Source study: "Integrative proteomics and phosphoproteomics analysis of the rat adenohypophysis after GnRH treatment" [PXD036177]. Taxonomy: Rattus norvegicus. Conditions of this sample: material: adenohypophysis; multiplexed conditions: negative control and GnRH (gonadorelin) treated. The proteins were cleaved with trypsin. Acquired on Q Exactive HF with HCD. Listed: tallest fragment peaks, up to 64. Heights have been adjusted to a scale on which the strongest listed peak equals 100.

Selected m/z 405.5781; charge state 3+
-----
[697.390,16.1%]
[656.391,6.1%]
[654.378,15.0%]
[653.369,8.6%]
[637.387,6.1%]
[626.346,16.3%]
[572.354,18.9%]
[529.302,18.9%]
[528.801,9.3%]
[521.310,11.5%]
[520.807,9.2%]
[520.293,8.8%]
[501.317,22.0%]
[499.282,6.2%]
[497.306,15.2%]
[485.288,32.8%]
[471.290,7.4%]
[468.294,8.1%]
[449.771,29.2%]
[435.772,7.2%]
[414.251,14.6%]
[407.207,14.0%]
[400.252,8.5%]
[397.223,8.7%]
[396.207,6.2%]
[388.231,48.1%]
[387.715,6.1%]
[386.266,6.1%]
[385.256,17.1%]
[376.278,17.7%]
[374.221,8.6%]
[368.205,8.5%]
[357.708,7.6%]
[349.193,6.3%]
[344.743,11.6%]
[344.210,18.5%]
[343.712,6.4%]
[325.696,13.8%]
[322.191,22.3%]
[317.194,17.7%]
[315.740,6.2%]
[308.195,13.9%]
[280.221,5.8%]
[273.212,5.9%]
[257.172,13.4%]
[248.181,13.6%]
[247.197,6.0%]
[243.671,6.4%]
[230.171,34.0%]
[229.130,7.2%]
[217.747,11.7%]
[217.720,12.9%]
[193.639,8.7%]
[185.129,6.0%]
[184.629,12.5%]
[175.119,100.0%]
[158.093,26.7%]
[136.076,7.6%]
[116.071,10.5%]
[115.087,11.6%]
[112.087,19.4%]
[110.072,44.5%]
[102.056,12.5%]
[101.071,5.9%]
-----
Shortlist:
* [TMT6plex]-RQEALAAAR - 80%
* [TMT6plex]-RQEAIAAAR - 15%
Observed mass: 1213.712 Da
Ions assigned (first sequence): y1 = 175.119, y3 = 317.194, y4 = 388.231, y5 = 501.317, y6 = 572.354, b1²⁺ = 193.639, b3²⁺ = 322.191, b4²⁺ = 357.708, b5²⁺ = 414.251, b6²⁺ = 449.771, b7²⁺ = 485.288, b8²⁺ = 520.807, y1-NH3 = 158.093, y2-NH3 = 229.130, b2-NH3 = 497.306, b3-NH3 = 626.346, b4-NH3 = 697.390, b4-NH3²⁺ = 349.193, AL internal = 185.129, imm(Q) = 101.071, imm(E) = 102.056, imm(R-NH3) = 112.087, whole tag = 230.171, b8²⁺ M+1 = 521.310